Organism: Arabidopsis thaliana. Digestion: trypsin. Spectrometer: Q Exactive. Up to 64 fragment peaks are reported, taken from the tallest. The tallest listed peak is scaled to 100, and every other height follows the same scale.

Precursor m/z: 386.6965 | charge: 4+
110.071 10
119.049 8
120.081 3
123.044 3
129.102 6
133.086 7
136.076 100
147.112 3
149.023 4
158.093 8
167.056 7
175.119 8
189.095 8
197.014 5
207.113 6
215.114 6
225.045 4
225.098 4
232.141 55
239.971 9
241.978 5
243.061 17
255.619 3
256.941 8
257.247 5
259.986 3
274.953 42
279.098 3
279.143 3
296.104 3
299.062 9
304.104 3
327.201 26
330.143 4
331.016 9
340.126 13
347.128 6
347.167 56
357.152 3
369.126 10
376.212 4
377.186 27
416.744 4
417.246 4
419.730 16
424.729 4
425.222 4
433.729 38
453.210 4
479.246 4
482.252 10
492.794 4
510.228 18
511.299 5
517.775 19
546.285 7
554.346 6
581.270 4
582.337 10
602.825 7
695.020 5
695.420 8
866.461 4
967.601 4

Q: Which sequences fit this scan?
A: DSHLGSRLPAYDGR
ID confidence: 99%
Not ruled out: none in contention

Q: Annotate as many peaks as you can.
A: 175.119: y1 +R | 232.141: y2 +G | 347.167: y3 +D | 581.270: y5 +AY | 546.285: y10²⁺ | 602.825: y11²⁺ +L | 340.126: b3 +DSH | 453.210: b4 +L | 510.228: b5 +G | 255.619: b5²⁺ | 377.186: b7²⁺ +SR | 433.729: b8²⁺ +L | 482.252: b9²⁺ +P | 517.775: b10²⁺ +A | 158.093: y1-NH3 | 215.114: y2-NH3 | 330.143: y3-NH3 | 225.098: internal SH | 279.098: internal YD | 110.071: H immonium | 136.076: Y immonium

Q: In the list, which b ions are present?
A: b3, b4, b5, b7, b8, b9 and b10.